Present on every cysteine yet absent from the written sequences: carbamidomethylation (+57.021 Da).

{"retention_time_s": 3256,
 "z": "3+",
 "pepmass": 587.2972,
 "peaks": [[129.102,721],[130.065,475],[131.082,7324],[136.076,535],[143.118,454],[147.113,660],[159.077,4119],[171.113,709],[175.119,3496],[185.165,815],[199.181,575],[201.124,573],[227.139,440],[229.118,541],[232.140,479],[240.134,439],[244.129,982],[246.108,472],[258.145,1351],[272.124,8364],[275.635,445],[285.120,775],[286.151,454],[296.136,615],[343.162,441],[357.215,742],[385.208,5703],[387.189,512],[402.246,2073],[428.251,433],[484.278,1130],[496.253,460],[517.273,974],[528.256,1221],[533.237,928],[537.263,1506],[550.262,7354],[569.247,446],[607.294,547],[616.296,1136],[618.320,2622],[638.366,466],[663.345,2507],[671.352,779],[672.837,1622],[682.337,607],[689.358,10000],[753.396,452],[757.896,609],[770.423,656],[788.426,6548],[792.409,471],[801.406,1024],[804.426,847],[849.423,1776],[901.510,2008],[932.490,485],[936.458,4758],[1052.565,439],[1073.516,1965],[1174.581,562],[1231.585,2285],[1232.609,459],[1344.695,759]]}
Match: SASGLLGTHSWLPYDR
Probability: 99%
Modified residues: none
Precursor error: +0.5 ppm
Matched intensity: 48%
From protein: Neurobeachin-like protein 2 (NBEAL2, Q6ZNJ1)
Location: 2412-2427
Organism: Homo sapiens
What each peak is: 175.119 (y1), 550.262 (y4), 275.635 (y4^2), 663.345 (y5), 849.423 (y6), 936.458 (y7), 1073.516 (y8), 537.263 (y8^2), 1231.585 (y10), 616.296 (y10^2), 672.837 (y11^2), 757.896 (y13^2), 801.406 (y14^2), 159.077 (b2), 246.108 (b3), 533.237 (y4-NH3), 528.256 (y8-H2O^2), 607.294 (y10-H2O^2), 792.409 (y14-H2O^2), 285.120 (b4-H2O), 131.082 (a2), 143.118 (internal GL-CO), 171.113 (internal GL), 240.134 (internal SGL-H2O), 258.145 (internal SGL), 296.136 (internal GTH), 136.076 (immonium Y)

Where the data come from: The origin of the sample is Homo sapiens. Sample conditions: clinical group: histologically normal; time: adult; material: monocytes; extract: basic reversed-phase peptide fractionation; method: basic reversed-phase fractionation, LTQ Orbitrap Elite; fraction: 16. Fragmentation type: HCD.